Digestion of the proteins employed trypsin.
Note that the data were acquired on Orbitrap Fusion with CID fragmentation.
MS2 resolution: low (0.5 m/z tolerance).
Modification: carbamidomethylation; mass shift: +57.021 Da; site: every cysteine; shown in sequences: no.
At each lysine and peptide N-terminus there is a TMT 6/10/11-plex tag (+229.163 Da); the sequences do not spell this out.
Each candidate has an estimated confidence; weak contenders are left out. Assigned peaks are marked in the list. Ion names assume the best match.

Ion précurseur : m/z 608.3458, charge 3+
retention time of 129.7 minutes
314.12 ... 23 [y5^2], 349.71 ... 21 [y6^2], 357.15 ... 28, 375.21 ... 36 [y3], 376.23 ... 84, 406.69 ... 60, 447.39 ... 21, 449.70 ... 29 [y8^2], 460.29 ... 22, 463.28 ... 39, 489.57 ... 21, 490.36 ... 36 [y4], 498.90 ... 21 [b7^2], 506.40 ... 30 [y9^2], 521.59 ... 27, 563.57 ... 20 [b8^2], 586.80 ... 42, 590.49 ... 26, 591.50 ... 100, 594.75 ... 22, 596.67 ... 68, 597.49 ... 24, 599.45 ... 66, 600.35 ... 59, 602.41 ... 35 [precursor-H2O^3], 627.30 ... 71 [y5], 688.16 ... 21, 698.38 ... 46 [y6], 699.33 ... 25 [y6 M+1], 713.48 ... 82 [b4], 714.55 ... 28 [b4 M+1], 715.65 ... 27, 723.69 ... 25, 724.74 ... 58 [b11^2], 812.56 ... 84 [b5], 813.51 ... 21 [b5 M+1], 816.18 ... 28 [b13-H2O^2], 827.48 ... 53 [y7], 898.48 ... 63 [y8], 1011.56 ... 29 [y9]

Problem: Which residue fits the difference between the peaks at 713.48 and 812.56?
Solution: The gap is 99.08, which matches valine (V), residue mass 99.07.

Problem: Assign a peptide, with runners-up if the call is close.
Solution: {"ELQLVLAEAHDSLR": 0.99}

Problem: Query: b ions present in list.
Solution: b4, b5, b7, b8 and b11.

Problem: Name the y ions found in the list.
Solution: y3, y4, y5, y6, y7, y8 and y9.

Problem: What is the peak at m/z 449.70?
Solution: The ion y8^2 accounts for m/z 449.70: the last 8 residues (AEAHDSLR), charge 2+.